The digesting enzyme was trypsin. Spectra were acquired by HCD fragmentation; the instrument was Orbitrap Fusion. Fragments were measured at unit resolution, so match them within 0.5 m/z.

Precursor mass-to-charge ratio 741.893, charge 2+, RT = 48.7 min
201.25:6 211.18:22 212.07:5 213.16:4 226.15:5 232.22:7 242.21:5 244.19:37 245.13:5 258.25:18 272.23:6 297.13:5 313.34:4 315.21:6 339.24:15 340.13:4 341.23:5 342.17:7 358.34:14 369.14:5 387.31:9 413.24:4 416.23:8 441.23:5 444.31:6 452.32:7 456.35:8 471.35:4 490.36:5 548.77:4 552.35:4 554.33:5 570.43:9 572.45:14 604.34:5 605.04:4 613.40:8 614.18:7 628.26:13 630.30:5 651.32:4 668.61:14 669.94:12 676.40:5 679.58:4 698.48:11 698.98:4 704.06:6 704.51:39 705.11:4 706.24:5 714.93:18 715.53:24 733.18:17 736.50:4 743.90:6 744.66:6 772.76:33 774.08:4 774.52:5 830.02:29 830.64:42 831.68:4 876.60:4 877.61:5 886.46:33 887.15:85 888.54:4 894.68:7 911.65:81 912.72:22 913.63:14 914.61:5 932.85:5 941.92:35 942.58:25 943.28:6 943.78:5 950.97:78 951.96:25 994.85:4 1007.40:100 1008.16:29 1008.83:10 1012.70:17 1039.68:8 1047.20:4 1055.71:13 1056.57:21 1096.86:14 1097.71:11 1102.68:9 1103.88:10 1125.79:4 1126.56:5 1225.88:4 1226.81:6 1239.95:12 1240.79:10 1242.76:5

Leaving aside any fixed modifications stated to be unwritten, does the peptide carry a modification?
No, none.

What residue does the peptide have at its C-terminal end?
Lysine, written K.

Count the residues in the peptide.
The peptide has 14 residues.

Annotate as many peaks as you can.
ion	m/z
y2+	244.19
b3+	258.25
y3+	358.34
b4+	387.31
a5+	416.23
b5+	444.31
y8++	456.35
y4+	471.35
y5+	570.43
b6+	572.45
y11++	613.40
y6-NH3+	668.61
y12++	669.94
y13++	698.48
precursor-H2O++	733.18
y8-NH3+	894.68
y8+	911.65
y8+ isotope	912.72
b10+	1012.70
y9+	1039.68
y10+	1096.86
y10+ isotope	1097.71
b11+	1125.79
y11+	1225.88
b12+	1239.95
b12+ isotope	1240.79

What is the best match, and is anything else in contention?
SGIEGKPEDVLNPK
Certainty: 99%
Competing matches: nothing close